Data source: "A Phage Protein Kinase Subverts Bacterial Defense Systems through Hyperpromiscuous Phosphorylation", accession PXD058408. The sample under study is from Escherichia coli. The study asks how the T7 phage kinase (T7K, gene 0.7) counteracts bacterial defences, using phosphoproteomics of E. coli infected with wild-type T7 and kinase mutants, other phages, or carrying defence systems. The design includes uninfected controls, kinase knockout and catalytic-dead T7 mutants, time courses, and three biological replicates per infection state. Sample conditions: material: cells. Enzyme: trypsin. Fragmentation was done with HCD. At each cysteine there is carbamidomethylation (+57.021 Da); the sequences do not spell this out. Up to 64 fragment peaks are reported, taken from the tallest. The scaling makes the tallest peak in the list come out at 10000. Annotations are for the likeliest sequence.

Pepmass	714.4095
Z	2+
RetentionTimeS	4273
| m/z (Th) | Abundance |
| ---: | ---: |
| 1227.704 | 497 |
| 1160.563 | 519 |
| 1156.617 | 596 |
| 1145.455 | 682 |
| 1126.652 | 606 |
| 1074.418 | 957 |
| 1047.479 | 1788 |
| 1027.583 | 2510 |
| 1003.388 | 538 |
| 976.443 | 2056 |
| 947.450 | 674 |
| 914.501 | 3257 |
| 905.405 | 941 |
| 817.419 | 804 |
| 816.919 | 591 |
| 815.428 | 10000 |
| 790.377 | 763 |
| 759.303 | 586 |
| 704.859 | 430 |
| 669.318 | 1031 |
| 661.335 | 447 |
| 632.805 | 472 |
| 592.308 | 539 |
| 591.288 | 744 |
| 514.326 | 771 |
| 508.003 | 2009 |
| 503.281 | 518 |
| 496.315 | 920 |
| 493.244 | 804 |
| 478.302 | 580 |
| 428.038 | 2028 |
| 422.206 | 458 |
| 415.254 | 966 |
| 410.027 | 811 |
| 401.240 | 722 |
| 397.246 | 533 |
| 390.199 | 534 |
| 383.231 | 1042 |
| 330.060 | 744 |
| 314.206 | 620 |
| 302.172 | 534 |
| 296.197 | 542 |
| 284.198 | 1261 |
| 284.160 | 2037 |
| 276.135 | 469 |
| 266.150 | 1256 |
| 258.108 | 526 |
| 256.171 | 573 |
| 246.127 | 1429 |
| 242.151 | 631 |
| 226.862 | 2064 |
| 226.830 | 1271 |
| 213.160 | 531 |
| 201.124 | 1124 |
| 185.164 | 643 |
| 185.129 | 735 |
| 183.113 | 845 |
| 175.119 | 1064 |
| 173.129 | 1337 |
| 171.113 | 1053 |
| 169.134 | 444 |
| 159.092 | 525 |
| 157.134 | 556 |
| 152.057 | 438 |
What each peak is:
- y3 +QDK, 390.199
- y4 +L, 503.281
- y7 +PSQ, 815.428
- y8 +V, 914.501
- y9 +L, 1027.583
- y10 +V, 1126.652
- y11 +T, 1227.704
- b2 +VT, 201.124
- b3 +T, 302.172
- b4 +V, 401.240
- b5 +L, 514.326
- b2-H2O, 183.113
- b3-H2O, 284.160
- b4-H2O, 383.231
- b5-H2O, 496.315
- a2, 173.129
- int(VL-CO), 185.164
- int(VL), 213.160
- int(QL), 242.151
- int(TVL-H2O), 296.197
- int(TVL), 314.206
- int(LVPS), 397.246
- int(TTVL), 415.254
- int(PSQLQD), 669.318
Rank 1: VTTVLVPSQLQDK
Conf.: 0.99
Modified residues: none; Formula: C63H110N16O21; Calculated monoisotopic mass: 1426.8031 Da; Intensity explained: 48%; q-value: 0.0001; From protein: Lipopolysaccharide export system protein LptA (lptA, P0ADV3); Location: 160-172; Protein's organism: Escherichia coli; Observed mass: 1426.804 Da